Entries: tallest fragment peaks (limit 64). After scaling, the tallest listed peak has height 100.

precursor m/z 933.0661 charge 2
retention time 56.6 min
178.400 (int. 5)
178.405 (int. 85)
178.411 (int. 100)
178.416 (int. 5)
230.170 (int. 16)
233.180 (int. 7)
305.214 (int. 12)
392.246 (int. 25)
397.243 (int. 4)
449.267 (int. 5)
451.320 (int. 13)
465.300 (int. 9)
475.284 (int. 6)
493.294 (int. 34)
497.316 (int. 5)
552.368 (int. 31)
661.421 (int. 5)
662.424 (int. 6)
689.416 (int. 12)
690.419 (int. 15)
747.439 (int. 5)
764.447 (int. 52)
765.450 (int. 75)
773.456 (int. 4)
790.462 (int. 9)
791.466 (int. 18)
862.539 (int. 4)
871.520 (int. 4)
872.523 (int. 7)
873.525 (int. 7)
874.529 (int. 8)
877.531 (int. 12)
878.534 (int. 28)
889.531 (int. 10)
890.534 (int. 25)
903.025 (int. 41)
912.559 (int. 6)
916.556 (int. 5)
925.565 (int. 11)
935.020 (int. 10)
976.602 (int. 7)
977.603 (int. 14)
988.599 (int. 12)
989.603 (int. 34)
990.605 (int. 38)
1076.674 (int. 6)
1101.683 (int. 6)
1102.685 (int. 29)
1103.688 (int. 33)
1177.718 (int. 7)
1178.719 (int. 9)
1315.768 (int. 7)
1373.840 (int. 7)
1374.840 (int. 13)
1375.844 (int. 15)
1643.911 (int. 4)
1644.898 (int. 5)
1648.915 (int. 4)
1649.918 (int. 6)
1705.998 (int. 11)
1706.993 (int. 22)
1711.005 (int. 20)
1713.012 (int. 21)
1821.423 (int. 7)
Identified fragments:
y1: 451.32
y2: 552.37
y4: 764.45
y5: 877.53
y6: 976.60
b1: 392.25
b2: 493.29
b4: 689.42
b5: 790.46
b6: 889.53
b7: 988.60
b8: 1101.68
b2-H2O: 475.28
b6-H2O: 871.52
a2: 465.30
a4: 661.42
int(PVTV): 397.24
whole tag: 305.21
Plausible peptides: {"[TMTpro]-STPVTVVLPDTK[TMTpro]": 0.99}
Mods: a TMTpro tag on the N-terminus and a TMTpro tag on K12 | Calculated mass: 1864.1167 Da | Precursor mass error: +0.5 ppm | Backbone bonds with an ion: 9 of 11 | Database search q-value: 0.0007 | Measured neutral mass: 1864.118 Da

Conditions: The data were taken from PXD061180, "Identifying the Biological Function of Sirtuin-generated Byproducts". Sample species: Homo sapiens. Digestion protease: trypsin. Run on Orbitrap Fusion Lumos, fragmented with HCD.